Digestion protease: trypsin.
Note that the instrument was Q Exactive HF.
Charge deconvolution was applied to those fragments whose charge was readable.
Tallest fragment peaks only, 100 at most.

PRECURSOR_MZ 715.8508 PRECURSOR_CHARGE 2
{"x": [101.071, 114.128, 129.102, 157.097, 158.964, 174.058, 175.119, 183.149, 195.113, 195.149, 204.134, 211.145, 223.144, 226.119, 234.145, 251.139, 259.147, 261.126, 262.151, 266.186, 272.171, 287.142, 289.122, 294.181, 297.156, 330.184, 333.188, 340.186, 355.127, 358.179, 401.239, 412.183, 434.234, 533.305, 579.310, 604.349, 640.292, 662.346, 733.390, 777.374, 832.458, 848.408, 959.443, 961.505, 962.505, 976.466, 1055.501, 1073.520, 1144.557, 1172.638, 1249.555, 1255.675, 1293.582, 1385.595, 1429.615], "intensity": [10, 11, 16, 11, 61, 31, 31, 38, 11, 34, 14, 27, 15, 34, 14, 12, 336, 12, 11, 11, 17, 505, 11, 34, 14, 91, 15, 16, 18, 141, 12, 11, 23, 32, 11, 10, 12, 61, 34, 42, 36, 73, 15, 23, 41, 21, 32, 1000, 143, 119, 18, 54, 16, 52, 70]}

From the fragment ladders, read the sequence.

From precursor m/z 715.8508 and charge 2+, the neutral mass comes to 1429.687 Da.

y series read C-terminus first; origin at water plus a proton (19.018):
y1 175.119: +156.101 = R
y2 262.151: +87.032 = S
y3 333.188: +71.037 = A
y4 434.234: +101.046 = T
y5 533.305: +99.071 = V
y6 662.346: +129.041 = E
y7 777.374: +115.028 = D
y8 848.408: +71.034 = A
y9 976.466: +128.058 = Q
y10 1073.520: +97.054 = P
y11 1144.557: +71.037 = A
What remains between the final y ion and the whole peptide (MH+)? 286.14 = an open gap

The b-ion series, read from the N-terminus, with a start of 1.007 (one proton):
b1 174.058: +173.051 = M with the terminal +42.01
b2 287.142: +113.084 = L/I
b3 358.179: +71.037 = A

Sequence matched: [Acetyl]-MLAPQADEVTASR (theoretical mass 1429.687 Da). These steps cannot tell L from I.

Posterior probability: 85%
Assignments: imm(Q) at 101.07 | b1 at 174.06 | y1 at 175.12 | internal-PQ at 226.12 | a2 at 259.15 | y2 at 262.15 | b2 at 287.14 | internal-APQ at 297.16 | a3 at 330.18 | y3 at 333.19 | b3 at 358.18 | internal-PQAD at 412.18 | y4 at 434.23 | y5 at 533.31 | internal-PQADEV at 640.29 | y6 at 662.35 | y7 at 777.37 | y8 at 848.41 | y9-NH3 at 959.44 | y9 at 976.47 | y10-H2O at 1055.50 | y10 at 1073.52 | y11 at 1144.56